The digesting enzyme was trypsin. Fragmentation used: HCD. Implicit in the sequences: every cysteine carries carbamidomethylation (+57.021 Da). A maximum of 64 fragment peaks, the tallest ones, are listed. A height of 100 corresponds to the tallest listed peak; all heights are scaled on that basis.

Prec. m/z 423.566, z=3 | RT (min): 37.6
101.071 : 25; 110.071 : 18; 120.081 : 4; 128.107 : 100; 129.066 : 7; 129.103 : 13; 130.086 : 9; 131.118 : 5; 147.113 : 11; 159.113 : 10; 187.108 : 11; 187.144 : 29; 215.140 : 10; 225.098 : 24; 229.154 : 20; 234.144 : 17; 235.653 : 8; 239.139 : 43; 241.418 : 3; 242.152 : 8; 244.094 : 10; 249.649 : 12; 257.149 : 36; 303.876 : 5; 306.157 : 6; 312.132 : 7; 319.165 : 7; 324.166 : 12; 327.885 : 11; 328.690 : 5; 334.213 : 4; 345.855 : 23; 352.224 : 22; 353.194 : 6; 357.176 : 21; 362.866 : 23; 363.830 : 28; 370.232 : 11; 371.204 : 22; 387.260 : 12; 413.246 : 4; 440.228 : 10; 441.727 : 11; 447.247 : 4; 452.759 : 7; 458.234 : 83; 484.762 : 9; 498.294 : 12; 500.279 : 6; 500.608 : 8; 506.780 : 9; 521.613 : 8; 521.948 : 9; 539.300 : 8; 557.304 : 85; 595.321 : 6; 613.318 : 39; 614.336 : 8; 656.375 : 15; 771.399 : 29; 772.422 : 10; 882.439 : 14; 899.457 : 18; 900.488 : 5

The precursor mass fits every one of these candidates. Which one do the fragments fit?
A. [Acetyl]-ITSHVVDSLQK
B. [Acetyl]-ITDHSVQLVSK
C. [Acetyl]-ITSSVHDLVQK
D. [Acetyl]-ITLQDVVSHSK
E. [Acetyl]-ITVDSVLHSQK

The answer is D. Totals of matched b and y ions: 4 for A, 5 for B, 4 for C, 13 for D and 4 for E.

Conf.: 99%
Explained peaks:
101.071  Q immonium
110.071  H immonium
128.107  a1
129.103  y1-H2O
130.086  y1-NH3
147.113  y1
159.113  internal VS-CO
187.108  internal VS
187.144  internal TL-CO
215.140  internal TL
225.098  internal SH
229.154  a2
234.144  y2
239.139  b2-H2O
244.094  internal QD
257.149  b2
306.157  internal VSH-H2O
312.132  internal SHS
324.166  internal VSH
328.690  y6²⁺
352.224  b3-H2O
353.194  y3-H2O
357.176  internal LQD
370.232  b3
371.204  y3
440.228  y4-H2O
458.234  y4
498.294  b4
557.304  y5
613.318  b5
656.375  y6
771.399  y7
882.439  y8-NH3
899.457  y8